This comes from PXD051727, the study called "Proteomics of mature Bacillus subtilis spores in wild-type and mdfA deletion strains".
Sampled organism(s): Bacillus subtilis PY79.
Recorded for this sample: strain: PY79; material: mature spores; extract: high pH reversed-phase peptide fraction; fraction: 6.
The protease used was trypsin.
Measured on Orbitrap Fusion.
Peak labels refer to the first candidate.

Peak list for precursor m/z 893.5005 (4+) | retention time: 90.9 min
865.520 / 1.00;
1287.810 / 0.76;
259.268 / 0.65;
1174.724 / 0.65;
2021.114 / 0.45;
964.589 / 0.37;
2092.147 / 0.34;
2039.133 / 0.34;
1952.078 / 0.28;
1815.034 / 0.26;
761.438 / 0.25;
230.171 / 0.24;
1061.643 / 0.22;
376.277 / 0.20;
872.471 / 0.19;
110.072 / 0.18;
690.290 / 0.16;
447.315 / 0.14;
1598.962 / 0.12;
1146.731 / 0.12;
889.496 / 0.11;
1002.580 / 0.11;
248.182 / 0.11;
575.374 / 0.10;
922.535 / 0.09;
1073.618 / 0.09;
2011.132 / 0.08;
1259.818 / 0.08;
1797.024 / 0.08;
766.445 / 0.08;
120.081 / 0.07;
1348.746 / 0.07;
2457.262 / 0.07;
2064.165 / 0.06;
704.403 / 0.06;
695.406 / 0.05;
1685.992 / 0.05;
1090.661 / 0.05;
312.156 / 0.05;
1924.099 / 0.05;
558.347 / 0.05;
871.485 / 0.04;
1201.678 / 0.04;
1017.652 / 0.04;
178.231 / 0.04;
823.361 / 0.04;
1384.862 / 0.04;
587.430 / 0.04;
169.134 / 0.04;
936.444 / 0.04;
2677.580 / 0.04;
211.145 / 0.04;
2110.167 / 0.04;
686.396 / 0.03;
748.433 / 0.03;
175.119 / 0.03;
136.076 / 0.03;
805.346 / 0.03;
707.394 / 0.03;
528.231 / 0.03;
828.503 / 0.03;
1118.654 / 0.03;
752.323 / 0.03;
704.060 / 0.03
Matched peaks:
| m/z | ion |
|---|---|
| 865.520 | b3 |
| 1287.810 | b7 |
| 1174.724 | b6 |
| 2021.114 | b14-H2O |
| 964.589 | b4 |
| 2092.147 | b15-H2O |
| 2039.133 | b14 |
| 1952.078 | b13 |
| 1815.034 | b12 |
| 761.438 | y5 |
| 230.171 | tag ion |
| 1061.643 | b5 |
| 376.277 | y1 |
| 872.471 | y6-NH3 |
| 110.072 | imm. H |
| 447.315 | y2 |
| 1598.962 | b10 |
| 1146.731 | a6 |
| 889.496 | y6 |
| 1002.580 | y7 |
| 575.374 | y3 |
| 1073.618 | y8 |
| 2011.132 | a14 |
| 1259.818 | a7 |
| 1797.024 | b12-H2O |
| 120.081 | imm. F |
| 1348.746 | y10 |
| 1685.992 | b11 |
| 312.156 | internal DVP |
| 1924.099 | a13 |
| 558.347 | y3-NH3 |
| 871.485 | y6-H2O |
| 1201.678 | y9 |
| 1384.862 | b8 |
| 587.430 | b1 |
| 211.145 | internal PL |
| 2110.167 | b15 |
| 136.076 | imm. Y |
| 528.231 | internal PVDSE |
| 704.060 | b15+++ |
Proposed sequence: [+229.1629]-K[+229.1629]YDVPLLPVDSEHSAIFQALQGEQAK[+229.1629]
Probability: 0.99
Could also be: none in contention
Mods: a TMT 6/10/11-plex tag on the N-terminus, a TMT 6/10/11-plex tag on K1 and a TMT 6/10/11-plex tag on K26
Chemical formula: C154[13C]12H263N36[15N]3O47
Mass error: +0.7 ppm
Explained intensity: 80%
Bond coverage: 22 of 25
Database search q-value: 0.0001
Protein: 1-deoxy-D-xylulose 5-phosphate reductoisomerase (dxr, O31753)
Location: 139-164
Order taken from the database: Y2-D3, V9-D10, G22-E23